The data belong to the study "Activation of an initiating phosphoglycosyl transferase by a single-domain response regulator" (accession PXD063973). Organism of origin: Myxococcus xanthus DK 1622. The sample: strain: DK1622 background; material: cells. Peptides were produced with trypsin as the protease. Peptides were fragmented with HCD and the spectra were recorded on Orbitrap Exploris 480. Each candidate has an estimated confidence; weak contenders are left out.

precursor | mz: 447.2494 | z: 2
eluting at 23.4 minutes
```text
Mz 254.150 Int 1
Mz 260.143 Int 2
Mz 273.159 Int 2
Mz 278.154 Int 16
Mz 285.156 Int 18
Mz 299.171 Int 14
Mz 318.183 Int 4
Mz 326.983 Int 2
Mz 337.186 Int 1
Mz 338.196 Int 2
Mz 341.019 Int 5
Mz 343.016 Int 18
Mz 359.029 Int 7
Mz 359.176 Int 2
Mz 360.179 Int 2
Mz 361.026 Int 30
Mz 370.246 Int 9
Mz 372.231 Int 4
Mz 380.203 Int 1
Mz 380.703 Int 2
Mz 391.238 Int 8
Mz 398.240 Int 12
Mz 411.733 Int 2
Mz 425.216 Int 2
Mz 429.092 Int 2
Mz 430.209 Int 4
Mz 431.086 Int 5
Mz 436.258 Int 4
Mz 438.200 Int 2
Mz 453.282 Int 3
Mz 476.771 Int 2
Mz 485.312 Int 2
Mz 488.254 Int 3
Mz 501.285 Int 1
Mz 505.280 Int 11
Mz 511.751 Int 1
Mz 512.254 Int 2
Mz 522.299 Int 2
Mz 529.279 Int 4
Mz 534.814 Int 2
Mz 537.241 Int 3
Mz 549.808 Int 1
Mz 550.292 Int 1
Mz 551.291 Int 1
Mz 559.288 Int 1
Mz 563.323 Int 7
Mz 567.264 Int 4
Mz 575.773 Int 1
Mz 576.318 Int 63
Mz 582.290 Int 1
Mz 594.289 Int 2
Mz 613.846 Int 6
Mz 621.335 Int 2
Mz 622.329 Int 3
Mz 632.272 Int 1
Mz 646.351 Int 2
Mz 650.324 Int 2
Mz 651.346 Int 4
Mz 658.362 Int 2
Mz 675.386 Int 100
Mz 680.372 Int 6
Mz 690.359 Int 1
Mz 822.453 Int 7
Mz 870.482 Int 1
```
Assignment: AFVANLMK (high, 99%)
Modifications: none; Chemical formula: C41H68N10O10S; Calculated mass: 892.4841 Da; Precursor error: +0.2 ppm; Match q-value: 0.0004; Protein match: Uncharacterized protein (MXAN_2457, Q1D9J3); Species: Myxococcus xanthus; Measured neutral mass: 892.484 Da; Termini: one end was not made by the enzyme; Residues whose order the peaks leave open: M7-K8
Peaks accounted for:
ion	m/z
y2-18	260.143
y2	278.154
VAN internal	285.156
ANL internal	299.171
b3	318.183
y6^2+	338.196
NLM internal	359.176
y3	391.238
VANL internal	398.240
y7^2+	411.733
ANLM internal	430.209
y4-17	488.254
y4	505.280
y5-17	559.288
y5	576.318
y6-17	658.362
y6	675.386
y7	822.453